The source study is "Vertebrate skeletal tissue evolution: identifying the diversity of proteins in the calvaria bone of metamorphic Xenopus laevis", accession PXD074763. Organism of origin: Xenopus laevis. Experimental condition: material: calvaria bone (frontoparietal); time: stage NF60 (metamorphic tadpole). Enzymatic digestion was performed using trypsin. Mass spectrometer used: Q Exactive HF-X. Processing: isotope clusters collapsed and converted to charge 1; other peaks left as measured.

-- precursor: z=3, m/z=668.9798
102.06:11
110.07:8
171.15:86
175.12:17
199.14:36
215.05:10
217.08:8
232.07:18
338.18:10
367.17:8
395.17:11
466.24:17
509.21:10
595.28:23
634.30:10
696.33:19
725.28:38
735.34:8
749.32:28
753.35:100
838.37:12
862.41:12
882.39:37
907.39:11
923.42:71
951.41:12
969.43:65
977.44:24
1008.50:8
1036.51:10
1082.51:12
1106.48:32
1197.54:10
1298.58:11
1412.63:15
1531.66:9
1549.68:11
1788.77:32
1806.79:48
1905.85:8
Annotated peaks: immonium E (102.06), immonium H (110.07), a2 (171.15), y1 (175.12), b2 (199.14), internal-TD (217.08), y2 (338.18), internal-AGEH (395.17), y3 (466.24), y4 (595.28), y5 (696.33), y6-H2O (735.34), y6 (753.35), y7 (882.39), b17-NH3 2+ (907.39), b9 (923.42), y8-H2O (951.41), y8 (969.43), b10 (1036.51), y9 (1082.51), y10 (1197.54), y11 (1298.58), y12 (1412.63), y13-H2O (1531.66), y13 (1549.68), y16-H2O (1788.77), y16 (1806.79), y17 (1905.85)
Top hit: VVAGEHNTDISEGTEQYR
Probability correct: 99%
PTMs: none | Elemental formula: C83H129N25O33 | Matched intensity: 77% | Bonds covered: 15 of 17 | Order not shown by the fragments: A3-E5